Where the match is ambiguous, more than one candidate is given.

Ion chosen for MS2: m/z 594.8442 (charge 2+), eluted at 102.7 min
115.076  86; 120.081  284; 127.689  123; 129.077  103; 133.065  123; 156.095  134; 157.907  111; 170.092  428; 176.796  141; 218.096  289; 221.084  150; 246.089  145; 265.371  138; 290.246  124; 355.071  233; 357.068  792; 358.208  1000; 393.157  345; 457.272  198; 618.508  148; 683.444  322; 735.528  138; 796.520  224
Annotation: y3 at 358.208, b3 at 393.157, y6 at 683.444, a2 at 218.096, imm F at 120.081, y7 at 796.520, y4 at 457.272, b2 at 246.089
Candidates, best first:
#1 NMFIILVPNK	near certain
Modifications: none | Elemental formula: C56H93N13O13S | Mass error: +0.2 ppm | Bond coverage: 5 of 9 | Neutral mass: 1187.674 Da | Stretches of unproven order: N1-M2, P8-K10

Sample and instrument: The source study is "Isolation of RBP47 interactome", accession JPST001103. The sample was obtained from Arabidopsis thaliana. Recorded for this sample: material: leaf; extract: anti-GFP immunoprecipitate, on-bead tryptic digest. Cleaved with trypsin. Which instrument? LTQ Orbitrap.